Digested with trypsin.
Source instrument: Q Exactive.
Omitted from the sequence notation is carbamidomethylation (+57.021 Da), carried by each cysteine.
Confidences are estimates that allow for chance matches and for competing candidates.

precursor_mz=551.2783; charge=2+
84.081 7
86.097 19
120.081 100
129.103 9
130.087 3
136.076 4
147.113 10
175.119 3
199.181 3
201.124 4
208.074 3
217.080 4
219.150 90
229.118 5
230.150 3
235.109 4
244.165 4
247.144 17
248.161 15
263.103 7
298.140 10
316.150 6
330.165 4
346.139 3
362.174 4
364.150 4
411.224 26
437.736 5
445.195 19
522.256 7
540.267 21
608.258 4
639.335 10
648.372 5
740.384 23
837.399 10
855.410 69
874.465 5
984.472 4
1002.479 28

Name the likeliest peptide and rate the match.
VFDTVEYTK (confidence 0.99)

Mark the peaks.
imm(K-17) = 84.081; imm(F) = 120.081; y1-18 = 129.103; y1-17 = 130.087; imm(Y) = 136.076; y1 = 147.113; internal TV = 201.124; internal DT = 217.080; a2 = 219.150; internal VE = 229.118; y2-18 = 230.150; internal FD-28 = 235.109; b2 = 247.144; y2 = 248.161; internal FD = 263.103; internal DTV-18 = 298.140; internal DTV = 316.150; internal TVE = 330.165; internal FDT-18 = 346.139; b3 = 362.174; internal FDT = 364.150; y3 = 411.224; internal DTVE = 445.195; y4-18 = 522.256; y4 = 540.267; y5 = 639.335; y6 = 740.384; y7-18 = 837.399; y7 = 855.410; y8-18 = 984.472; y8 = 1002.479

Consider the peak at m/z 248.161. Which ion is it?
The ion at m/z 248.161 is y2, corresponding to the last 2 residues (TK), charge 1+.